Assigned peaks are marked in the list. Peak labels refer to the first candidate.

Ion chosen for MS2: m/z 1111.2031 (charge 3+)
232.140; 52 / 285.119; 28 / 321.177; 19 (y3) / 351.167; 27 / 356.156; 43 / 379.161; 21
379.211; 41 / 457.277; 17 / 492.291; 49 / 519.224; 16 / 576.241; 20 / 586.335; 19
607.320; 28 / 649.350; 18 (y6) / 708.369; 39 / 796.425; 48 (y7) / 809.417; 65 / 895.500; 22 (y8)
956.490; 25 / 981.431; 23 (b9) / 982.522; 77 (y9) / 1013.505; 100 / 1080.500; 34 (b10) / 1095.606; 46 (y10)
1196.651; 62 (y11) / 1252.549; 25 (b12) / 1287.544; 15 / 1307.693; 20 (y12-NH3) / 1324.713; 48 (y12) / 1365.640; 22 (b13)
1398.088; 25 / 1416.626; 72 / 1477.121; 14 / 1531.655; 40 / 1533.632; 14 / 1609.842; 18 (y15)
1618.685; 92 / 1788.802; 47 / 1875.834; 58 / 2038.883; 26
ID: VKFTGDDSMVGDIGDNAGDIQTLSVFNTLSSK (prob. 0.90)
Modifications: none; Theoretical neutral mass: 3330.5926 Da; Precursor mass error: -1.5 ppm; Share of listed intensity explained: 33%; Bonds covered: 13 of 31; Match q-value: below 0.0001; Protein match: Germinal-center associated nuclear protein (Mcm3ap, Q9WUU9); Protein's organism: Mus musculus

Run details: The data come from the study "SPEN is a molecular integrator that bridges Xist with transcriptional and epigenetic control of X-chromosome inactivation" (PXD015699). Organism(s): Mus musculus. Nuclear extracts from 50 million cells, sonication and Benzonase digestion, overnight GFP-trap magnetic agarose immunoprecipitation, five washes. Conditions of this sample: material: nuclear extract; extract: GFP-trap immunoprecipitate. Proteolysis: trypsin. For these measurements the instrument was Q Exactive HF-X and fragmentation was done by HCD.